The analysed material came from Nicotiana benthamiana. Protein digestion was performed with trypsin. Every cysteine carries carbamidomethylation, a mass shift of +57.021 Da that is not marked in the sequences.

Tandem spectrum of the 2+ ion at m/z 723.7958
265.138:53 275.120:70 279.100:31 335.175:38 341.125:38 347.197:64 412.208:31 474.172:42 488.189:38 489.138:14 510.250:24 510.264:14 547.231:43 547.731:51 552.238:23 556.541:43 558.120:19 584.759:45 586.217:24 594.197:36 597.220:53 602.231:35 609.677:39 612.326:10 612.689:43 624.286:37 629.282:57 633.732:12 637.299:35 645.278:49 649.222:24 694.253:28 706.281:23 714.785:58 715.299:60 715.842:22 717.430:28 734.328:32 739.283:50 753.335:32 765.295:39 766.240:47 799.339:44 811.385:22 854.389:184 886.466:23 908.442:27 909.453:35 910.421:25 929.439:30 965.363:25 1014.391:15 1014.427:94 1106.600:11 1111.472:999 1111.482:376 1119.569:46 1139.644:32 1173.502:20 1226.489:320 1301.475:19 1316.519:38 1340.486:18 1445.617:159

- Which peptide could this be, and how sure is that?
  GYDPCTENYAEK (prob. 99%)

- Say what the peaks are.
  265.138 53 none
275.120 70 none
279.100 31 int(YD)
335.175 38 none
341.125 38 none
347.197 64 y3
412.208 31 none
474.172 42 none
488.189 38 none
489.138 14 none
510.250 24 y4
510.264 14 none
547.231 43 y9-H2O++
547.731 51 y9-NH3++
552.238 23 none
556.541 43 none
558.120 19 none
584.759 45 none
586.217 24 none
594.197 36 none
597.220 53 none
602.231 35 none
609.677 39 none
612.326 10 none
612.689 43 none
624.286 37 none
629.282 57 none
633.732 12 none
637.299 35 none
645.278 49 none
649.222 24 none
694.253 28 b6
706.281 23 none
714.785 58 prec-H2O++
715.299 60 none
715.842 22 none
717.430 28 none
734.328 32 none
739.283 50 none
753.335 32 y6
765.295 39 none
766.240 47 none
799.339 44 none
811.385 22 none
854.389 184 y7
886.466 23 none
908.442 27 none
909.453 35 none
910.421 25 none
929.439 30 none
965.363 25 none
1014.391 15 none
1014.427 94 y8
1106.600 11 none
1111.472 999 y9
1111.482 376 none
1119.569 46 none
1139.644 32 none
1173.502 20 none
1226.489 320 y10
1301.475 19 none
1316.519 38 none
1340.486 18 none
1445.617 159 none

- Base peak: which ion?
  At m/z 1111.472: y9, corresponding to the last 9 residues (PCTENYAEK), charge 1+.